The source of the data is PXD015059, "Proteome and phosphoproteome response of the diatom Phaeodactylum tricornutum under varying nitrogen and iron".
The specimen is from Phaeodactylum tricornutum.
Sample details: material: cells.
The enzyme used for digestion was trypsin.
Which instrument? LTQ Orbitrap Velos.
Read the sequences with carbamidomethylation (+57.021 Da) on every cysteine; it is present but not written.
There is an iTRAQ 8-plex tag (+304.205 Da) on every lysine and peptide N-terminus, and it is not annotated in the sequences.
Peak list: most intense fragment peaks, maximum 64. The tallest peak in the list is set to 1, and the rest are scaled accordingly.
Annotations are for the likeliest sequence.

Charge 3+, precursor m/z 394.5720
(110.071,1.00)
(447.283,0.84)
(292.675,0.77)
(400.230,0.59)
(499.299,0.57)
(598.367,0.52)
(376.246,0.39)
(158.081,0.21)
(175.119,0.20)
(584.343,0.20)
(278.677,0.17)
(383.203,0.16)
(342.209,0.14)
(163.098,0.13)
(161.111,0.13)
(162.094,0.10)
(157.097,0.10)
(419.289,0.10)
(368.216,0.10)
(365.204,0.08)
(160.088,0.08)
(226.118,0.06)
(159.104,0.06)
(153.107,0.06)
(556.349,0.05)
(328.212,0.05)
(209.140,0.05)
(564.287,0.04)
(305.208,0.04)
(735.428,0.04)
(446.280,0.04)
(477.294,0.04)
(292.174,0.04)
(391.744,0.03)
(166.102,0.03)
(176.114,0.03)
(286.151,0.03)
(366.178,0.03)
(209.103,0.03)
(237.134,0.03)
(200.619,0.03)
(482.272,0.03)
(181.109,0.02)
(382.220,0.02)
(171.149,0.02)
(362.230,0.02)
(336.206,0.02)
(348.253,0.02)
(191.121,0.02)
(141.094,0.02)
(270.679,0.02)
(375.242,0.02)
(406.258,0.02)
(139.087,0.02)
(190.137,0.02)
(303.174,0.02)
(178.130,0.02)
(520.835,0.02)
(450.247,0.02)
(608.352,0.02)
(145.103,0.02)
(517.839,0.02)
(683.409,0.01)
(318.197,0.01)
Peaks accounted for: 175.119 -> y1 +R; 303.174 -> y2 +Q; 400.230 -> y3 +P; 200.619 -> y3++; 499.299 -> y4 +V; 598.367 -> y5 +V; 735.428 -> y6 +H; 368.216 -> y6++; 376.246 -> b1 +A; 447.283 -> b2 +A; 584.343 -> b3 +H; 292.675 -> b3++; 683.409 -> b4 +V; 342.209 -> b4++; 391.744 -> b5++ +V; 286.151 -> y2-NH3; 382.220 -> y3-H2O; 383.203 -> y3-NH3; 482.272 -> y4-NH3; 348.253 -> a1; 419.289 -> a2; 556.349 -> a3; 181.109 -> internal-AH-CO; 209.103 -> internal-AH; 209.140 -> internal-HV-CO; 226.118 -> internal-PQ; 237.134 -> internal-HV; 110.071 -> Imm-H
Candidate: AAHVVPQR 0.99
Modifications: only the fixed ones | Formula: C45[13C]7H88N17[15N]O13 | Error: -3.5 ppm | Share of listed intensity explained: 77% | Cleavages seen: 7 of 7 | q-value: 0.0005 | Taxon: Phaeodactylum tricornutum | Neutral mass: 1180.694 Da | Order taken from the database: none